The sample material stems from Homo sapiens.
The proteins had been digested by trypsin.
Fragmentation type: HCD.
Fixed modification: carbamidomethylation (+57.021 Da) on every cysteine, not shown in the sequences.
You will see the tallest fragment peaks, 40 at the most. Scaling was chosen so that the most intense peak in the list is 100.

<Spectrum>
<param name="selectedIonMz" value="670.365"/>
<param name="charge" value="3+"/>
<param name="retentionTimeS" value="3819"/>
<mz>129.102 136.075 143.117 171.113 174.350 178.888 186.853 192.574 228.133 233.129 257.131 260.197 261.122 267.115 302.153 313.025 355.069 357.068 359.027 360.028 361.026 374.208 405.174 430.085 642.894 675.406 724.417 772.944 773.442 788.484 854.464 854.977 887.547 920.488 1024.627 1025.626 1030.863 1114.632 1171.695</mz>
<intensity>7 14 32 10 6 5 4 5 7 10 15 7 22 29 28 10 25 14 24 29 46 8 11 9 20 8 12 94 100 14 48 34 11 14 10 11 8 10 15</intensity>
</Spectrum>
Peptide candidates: {"GLMYPYIFHVLTKGEIK": "99%"}
Modifications: none
Chemical formula: C97H149N21O23S
Theoretical neutral mass: 2008.0856 Da
Intensity explained: 61%
Cleavages seen: 11 of 16
Species: Homo sapiens
Precursor neutral mass: 2008.073 Da
Order not fixed by the main ion series: G1-L2, T12-E15, I16-K17
Peak annotations: 129.102: y1-H2O+; 136.075: imm(Y); 143.117: a2+; 171.113: b2+; 233.129: internal-YP-CO; 260.197: y2+; 261.122: internal-YP; 302.153: b3+; 374.208: internal-PYI; 642.894: y11++; 675.406: y6+; 724.417: y12++; 772.944: y13++; 773.442: y13++ isotope; 788.484: y7+; 854.464: y14++; 887.547: y8+; 1024.627: y9+; 1025.626: y9+ isotope; 1171.695: y10+